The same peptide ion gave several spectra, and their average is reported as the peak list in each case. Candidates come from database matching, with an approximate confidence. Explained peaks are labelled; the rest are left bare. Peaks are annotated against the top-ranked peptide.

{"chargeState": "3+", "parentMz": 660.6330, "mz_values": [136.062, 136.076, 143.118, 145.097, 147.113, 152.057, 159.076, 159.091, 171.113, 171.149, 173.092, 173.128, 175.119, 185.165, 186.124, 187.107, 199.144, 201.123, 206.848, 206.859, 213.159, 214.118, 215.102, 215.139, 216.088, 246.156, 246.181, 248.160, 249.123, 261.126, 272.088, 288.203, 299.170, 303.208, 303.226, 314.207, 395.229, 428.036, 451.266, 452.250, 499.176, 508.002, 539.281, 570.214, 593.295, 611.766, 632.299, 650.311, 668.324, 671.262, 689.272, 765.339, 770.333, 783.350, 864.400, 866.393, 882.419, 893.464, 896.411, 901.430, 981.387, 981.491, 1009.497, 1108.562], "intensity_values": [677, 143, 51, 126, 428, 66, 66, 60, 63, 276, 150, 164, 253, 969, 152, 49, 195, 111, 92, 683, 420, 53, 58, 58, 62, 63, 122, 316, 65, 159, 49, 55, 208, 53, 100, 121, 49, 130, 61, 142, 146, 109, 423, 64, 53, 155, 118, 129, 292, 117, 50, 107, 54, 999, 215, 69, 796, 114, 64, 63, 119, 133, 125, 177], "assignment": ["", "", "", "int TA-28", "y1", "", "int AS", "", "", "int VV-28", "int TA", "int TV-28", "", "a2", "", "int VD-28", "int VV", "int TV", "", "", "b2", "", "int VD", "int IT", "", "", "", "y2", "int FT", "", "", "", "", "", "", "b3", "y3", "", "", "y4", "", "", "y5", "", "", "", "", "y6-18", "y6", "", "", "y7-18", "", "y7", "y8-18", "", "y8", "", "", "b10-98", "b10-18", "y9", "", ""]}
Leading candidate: VITASDS[Phospho]SGTVVDESGFTK
Est. probability: 0.35
Alternatives: VITASDSS[Phospho]GTVVDESGFTK 0.30; VITAS[Phospho]DSSGTVVDESGFTK 0.30
Protein: NADP-specific glutamate dehydrogenase (gdhA, P00370)
Location: 258-276

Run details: Sample source (organism): Escherichia coli. Acquired with HCD fragmentation.